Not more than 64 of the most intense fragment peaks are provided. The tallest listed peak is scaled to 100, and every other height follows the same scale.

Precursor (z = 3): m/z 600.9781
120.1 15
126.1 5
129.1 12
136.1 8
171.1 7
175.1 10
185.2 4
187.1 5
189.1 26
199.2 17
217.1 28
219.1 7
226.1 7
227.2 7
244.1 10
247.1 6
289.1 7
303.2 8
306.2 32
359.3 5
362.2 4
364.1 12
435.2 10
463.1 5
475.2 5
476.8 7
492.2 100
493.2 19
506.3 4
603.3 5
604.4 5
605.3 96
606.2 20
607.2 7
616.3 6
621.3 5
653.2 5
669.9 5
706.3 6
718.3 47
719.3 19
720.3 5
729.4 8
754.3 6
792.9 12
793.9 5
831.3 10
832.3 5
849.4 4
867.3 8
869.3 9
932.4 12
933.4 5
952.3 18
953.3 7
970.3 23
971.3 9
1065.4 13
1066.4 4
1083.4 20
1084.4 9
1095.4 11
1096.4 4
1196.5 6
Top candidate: SEFVDKYTIIIGEMR
Estimated confidence: 99%
Molecular formula: C81H129N19O25S; Precursor mass error: -0.2 ppm; Share of listed intensity explained: 76%; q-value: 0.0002; Protein match: Telomere-associated protein RIF1 (Rif1, Q9XZ34); Position in protein: 108-122; Order not fixed by the main ion series: S1-E2, D5-K6, G12-E13
Assignments:
- 175.1: y1
- 306.2: y2
- 492.2: y4
- 605.3: y5
- 303.2: y5++
- 718.3: y6
- 831.3: y7
- 932.4: y8
- 1095.4: y9
- 669.9: y11++
- 792.9: y13++
- 217.1: b2
- 364.1: b3
- 463.1: b4
- 706.3: b6
- 869.3: b7
- 970.3: b8
- 1083.4: b9
- 1196.5: b10
- 289.1: y2-NH3
- 952.3: b8-H2O
- 1065.4: b9-H2O
- 189.1: a2
- 435.2: y3 or b7++
- 120.1: Imm-F
- 136.1: Imm-Y
- 493.2: y4 iso1
- 606.2: y5 iso1
- 832.3: y7 iso1
- 933.4: y8 iso1
- 953.3: b8-H2O iso1
- 971.3: b8 iso1
- 1066.4: b9-H2O iso1
- 1084.4: b9 iso1
- 1096.4: y9 iso1

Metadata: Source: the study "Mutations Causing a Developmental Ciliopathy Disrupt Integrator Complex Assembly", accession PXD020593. The study's record names Drosophila melanogaster and Homo sapiens. Enzyme used for proteolysis: trypsin. Instrument = Orbitrap Fusion. Fragment tolerance: 0.5 m/z.